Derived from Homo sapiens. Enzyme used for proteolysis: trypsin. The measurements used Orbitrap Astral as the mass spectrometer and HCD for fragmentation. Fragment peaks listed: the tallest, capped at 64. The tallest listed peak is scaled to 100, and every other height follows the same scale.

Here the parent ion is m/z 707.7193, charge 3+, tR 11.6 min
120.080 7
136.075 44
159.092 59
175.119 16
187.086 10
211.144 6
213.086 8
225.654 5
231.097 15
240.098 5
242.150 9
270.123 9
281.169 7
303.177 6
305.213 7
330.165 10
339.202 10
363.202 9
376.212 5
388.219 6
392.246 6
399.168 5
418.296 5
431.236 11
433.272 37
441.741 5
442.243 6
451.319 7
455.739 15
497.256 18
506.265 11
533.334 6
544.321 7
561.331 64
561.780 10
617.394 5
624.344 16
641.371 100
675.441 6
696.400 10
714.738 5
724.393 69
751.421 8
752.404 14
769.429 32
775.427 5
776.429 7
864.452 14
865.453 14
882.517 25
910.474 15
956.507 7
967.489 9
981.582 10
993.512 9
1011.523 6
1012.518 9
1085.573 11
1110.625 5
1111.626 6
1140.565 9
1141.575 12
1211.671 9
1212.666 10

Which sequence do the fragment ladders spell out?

Neutral precursor mass: 2120.136 Da, from m/z 707.7193 at charge 3+.

y series read C-terminus first; origin at water plus a proton (19.018):
y1 175.119: +156.101 = R
y2 303.177: +128.058 = Q
y3 431.236: +128.059 = Q
y4 544.321: +113.085 = L/I
y5 641.371: +97.050 = P
y6 769.429: +128.058 = Q
y7 882.517: +113.088 = L/I
y8 981.582: +99.065 = V
y9 1110.625: +129.043 = E
y10 1211.671: +101.046 = T
Delta mass, final y ion to intact peptide (MH+): 909.47 = a stretch that the mass alone does not identify

From a start of one proton (1.007), the b ions read from the N-terminal end:
b1 433.272: +432.265 = Q with the terminal +304.21
b2 561.331: +128.059 = Q
b3 724.393: +163.062 = Y
b4 910.474: +186.081 = W
b5 1011.523: +101.049 = T
b6 1140.565: +129.042 = E

matched_peptide = (tmtpro)-QQYWTEVLQPLQQR; calculated_mass = 2120.134 Da. Telling L from I takes more than these masses.

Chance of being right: 0.99
What each peak is: 136.075 immonium Y, 159.092 immonium W, 175.119 y1, 211.144 PL internal, 213.086 TE-H2O internal, 231.097 TE internal, 242.150 LQ internal, 303.177 y2, 305.213 cleaved tag, 330.165 TEV internal, 339.202 LQP internal, 431.236 y3, 433.272 b1, 533.334 a2, 544.321 y4, 561.331 b2, 624.344 y5-NH3, 641.371 y5, 696.400 a3, 724.393 b3, 752.404 y6-NH3, 769.429 y6, 882.517 y7, 910.474 b4, 981.582 y8, 993.512 b5-H2O, 1011.523 b5, 1110.625 y9, 1111.626 y9 iso1, 1140.565 b6, 1141.575 b6 iso1, 1211.671 y10, 1212.666 y10 iso1